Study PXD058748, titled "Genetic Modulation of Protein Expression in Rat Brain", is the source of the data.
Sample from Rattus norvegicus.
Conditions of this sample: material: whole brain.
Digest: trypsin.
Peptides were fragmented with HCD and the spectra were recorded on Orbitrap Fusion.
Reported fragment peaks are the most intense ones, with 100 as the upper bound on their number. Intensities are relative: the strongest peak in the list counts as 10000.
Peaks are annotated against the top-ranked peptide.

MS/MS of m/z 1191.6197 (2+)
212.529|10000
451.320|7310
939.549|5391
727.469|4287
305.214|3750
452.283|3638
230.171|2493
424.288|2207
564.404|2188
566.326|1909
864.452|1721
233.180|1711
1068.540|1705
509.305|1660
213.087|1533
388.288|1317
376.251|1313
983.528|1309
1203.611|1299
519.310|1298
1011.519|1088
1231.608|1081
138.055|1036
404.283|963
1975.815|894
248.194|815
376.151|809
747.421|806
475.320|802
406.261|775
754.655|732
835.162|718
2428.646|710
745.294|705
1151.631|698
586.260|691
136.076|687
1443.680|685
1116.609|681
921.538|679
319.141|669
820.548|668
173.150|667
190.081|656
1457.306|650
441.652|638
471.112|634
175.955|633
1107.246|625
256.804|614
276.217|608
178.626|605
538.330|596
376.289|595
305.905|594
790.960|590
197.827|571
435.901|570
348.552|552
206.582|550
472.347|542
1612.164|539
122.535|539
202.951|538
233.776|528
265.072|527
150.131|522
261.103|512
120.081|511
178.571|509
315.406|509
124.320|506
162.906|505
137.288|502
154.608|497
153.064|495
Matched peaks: 451.320 -> y1, 939.549 -> y5, 727.469 -> y3, 305.214 -> intact tag, 452.283 -> b1, 424.288 -> a1, 564.404 -> y2, 566.326 -> b3, 864.452 -> b6, 1068.540 -> b8, 509.305 -> b2, 213.087 -> int. PD, 983.528 -> a7, 1203.611 -> a9, 1011.519 -> b7, 1231.608 -> b9, 376.151 -> int. YPD, 1151.631 -> y7, 136.076 -> Y immonium, 1443.680 -> b11, 921.538 -> y5-H2O, 319.141 -> int. NFG, 538.330 -> a3, 120.081 -> F immonium
Possible sequences:
- (+304.21)-FGGPSNFGYPDPDYLK(+304.21), probability 99%
Modified residues: a TMTpro tag on the N-terminus and a TMTpro tag on K16
Elemental formula: C100[13C]14H162N20[15N]4O31
Intensity explained: 50%
Bond coverage: 11 of 15
Observed mass: 2381.225 Da